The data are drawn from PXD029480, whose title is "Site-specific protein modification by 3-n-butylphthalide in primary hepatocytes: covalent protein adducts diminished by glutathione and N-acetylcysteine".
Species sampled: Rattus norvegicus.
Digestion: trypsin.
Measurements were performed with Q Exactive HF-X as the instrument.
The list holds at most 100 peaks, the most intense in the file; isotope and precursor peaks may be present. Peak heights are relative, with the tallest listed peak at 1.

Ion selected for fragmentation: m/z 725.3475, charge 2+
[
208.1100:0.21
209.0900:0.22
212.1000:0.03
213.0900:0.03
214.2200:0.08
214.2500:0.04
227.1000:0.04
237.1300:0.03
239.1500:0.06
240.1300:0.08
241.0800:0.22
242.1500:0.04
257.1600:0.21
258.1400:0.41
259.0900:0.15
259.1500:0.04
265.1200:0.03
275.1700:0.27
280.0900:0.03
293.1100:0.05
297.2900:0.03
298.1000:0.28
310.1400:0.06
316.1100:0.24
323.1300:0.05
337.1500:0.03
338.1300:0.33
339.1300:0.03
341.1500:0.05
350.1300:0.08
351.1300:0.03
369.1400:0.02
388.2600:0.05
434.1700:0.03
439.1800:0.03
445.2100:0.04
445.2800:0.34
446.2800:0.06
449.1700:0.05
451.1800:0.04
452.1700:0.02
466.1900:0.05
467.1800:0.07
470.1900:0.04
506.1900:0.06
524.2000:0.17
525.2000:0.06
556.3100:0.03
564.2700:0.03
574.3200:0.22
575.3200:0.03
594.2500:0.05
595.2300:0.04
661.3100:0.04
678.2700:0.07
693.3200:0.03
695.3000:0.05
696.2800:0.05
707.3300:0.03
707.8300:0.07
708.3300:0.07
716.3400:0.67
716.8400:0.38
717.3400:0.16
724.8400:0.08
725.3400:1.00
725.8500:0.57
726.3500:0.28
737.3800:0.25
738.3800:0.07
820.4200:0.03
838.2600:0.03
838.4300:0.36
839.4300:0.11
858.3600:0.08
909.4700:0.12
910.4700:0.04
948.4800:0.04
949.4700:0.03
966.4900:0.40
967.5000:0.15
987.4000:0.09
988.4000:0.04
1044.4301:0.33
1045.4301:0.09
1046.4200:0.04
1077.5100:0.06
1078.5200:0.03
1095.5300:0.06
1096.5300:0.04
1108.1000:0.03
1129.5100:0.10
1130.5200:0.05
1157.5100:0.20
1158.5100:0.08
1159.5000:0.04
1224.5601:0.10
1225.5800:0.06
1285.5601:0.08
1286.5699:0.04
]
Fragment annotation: b2-H2O at 208.1100, b2-NH3 at 209.0900, internal EE-H2O at 241.0800, internal IQ at 242.1500, y2-H2O at 257.1600, y2-NH3 at 258.1400, internal EE at 259.0900, internal TY at 265.1200, y2 at 275.1700, b3-H2O at 337.1500, b3-NH3 at 338.1300, b3-NH3+i at 339.1300, y3 at 388.2600, y4 at 445.2800, y4+i at 446.2800, internal TYEG at 451.1800, b4-H2O at 466.1900, b4-NH3 at 467.1800, b5-NH3 at 524.2000, b5-NH3+i at 525.2000, y5-H2O at 556.3100, y5 at 574.3200, y5+i at 575.3200, b6-H2O at 594.2500, b6-NH3 at 595.2300, y12(2+) at 661.3100, b7-H2O at 695.3000, b7-NH3 at 696.2800, parent-H2O(2+) at 716.3400, parent-H2O(2+)+i at 716.8400, parent-H2O(2+)+2i at 717.3400, y6 at 737.3800, y6+i at 738.3800, y7-H2O at 820.4200, y7 at 838.4300, y7+i at 839.4300, b8-H2O at 858.3600, y8 at 909.4700, y8+i at 910.4700, y9-H2O at 948.4800, y9-NH3 at 949.4700, y9 at 966.4900, y9+i at 967.5000, b9-H2O at 987.4000, b9-H2O+i at 988.4000, b10-H2O at 1044.4301, b10-H2O+i at 1045.4301, y10-H2O at 1077.5100, y10-H2O+i at 1078.5200, y10 at 1095.5300, y10+i at 1096.5300, b11-H2O at 1157.5100, b11-H2O+i at 1158.5100, y11 at 1224.5601, b12-H2O at 1285.5601, b12-H2O+i at 1286.5699
ID: QPEEGATYEGIQK (99%)
Mods: none; Molecular formula: C62H96N16O24; Precursor mass error: +1.5 ppm